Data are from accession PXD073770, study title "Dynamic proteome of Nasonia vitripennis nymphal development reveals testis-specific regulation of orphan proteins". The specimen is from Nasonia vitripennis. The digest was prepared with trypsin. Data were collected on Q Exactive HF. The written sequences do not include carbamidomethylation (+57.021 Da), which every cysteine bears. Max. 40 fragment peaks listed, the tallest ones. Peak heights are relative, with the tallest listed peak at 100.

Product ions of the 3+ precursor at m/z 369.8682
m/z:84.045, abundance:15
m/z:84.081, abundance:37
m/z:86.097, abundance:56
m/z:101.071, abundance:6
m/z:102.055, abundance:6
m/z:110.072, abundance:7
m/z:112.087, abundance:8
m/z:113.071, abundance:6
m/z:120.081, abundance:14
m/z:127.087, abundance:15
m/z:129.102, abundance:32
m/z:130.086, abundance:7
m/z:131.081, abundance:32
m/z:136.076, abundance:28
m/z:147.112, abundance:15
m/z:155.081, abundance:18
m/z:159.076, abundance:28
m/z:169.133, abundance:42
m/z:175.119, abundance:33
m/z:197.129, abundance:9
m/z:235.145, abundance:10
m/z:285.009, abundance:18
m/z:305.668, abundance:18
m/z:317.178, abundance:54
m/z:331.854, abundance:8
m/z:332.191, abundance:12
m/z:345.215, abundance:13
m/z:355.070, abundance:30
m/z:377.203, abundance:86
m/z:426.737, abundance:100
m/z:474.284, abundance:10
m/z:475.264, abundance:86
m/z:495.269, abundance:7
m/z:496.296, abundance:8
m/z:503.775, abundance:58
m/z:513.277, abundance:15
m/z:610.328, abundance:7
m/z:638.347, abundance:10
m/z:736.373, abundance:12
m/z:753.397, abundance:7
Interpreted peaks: 175.12 -> y1+ | 753.40 -> y6+ | 377.20 -> y6++ | 426.74 -> y7++ | 475.26 -> y8++ | 317.18 -> y8+++ | 503.78 -> y9++ | 159.08 -> b2+ | 736.37 -> y6-NH3+ | 131.08 -> a2+ | 127.09 -> int GP-CO | 155.08 -> int GP | 169.13 -> int PV-CO | 197.13 -> int PV | 112.09 -> Imm-R-NH3 | 136.08 -> Imm-Y
Best candidate: TGPVGTTYRR
ID confidence: near certain
PTMs: none | Chemical formula: C47H78N16O15 | Theoretical neutral mass: 1106.5833 Da | Explained intensity: 63% | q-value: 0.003 | Protein: Drebrin-like protein (100121121, A0A7M7G634) | Protein positions: 153-162 | Measured neutral mass: 1106.583 Da | Order not shown by the fragments: G5-R9